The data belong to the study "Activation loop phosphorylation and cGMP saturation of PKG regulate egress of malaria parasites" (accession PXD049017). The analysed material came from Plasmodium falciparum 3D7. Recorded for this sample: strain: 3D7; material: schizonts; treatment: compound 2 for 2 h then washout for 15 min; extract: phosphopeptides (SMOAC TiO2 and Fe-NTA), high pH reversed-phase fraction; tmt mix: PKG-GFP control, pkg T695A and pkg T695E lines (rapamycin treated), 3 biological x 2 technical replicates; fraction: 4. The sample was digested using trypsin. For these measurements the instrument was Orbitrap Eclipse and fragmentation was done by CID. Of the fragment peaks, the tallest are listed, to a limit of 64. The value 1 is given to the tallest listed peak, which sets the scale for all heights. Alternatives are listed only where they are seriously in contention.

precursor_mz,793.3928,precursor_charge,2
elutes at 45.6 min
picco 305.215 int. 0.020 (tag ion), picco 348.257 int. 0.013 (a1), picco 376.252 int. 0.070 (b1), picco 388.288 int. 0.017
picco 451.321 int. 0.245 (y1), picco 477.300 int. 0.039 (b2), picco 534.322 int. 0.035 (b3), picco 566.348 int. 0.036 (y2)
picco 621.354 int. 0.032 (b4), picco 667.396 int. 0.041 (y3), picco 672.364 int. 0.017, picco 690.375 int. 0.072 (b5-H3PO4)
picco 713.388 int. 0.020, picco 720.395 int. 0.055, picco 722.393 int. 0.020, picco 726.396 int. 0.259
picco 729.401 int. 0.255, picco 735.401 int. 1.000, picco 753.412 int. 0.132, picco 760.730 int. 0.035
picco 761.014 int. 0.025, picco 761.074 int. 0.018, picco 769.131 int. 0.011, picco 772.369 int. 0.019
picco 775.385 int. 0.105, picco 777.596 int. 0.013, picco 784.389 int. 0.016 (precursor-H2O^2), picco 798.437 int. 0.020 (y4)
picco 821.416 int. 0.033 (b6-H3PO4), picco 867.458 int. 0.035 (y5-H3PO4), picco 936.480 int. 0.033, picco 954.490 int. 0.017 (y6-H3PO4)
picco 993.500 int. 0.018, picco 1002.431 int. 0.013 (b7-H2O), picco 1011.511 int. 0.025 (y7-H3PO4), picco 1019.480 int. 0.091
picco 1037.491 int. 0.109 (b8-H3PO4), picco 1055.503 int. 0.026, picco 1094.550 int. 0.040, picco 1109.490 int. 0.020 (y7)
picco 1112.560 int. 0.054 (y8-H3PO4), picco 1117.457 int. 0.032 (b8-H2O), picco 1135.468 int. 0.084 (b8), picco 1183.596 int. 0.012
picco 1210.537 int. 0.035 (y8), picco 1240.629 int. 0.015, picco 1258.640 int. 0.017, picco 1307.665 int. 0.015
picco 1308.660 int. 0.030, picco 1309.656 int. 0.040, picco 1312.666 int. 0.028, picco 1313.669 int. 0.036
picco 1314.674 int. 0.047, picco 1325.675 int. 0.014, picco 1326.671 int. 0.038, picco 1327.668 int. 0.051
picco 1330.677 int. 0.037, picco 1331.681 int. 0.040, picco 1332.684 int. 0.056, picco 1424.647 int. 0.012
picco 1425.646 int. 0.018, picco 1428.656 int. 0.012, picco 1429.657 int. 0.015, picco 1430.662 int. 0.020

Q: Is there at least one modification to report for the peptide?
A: Yes. The peptide carries the following: a TMTpro tag on the N-terminus, phosphorylation on S5 and a TMTpro tag on K9.

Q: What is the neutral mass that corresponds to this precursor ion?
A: Take the m/z, subtract 1.00728, multiply what remains by 2, and you get 1584.771 Da.

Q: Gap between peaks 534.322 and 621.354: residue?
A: The two peaks differ by 87.032; this matches serine (S), residue mass 87.032.

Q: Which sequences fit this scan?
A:
- (+304.21)-ATGSS(+79.97)MTDK(+304.21) | confident, 98%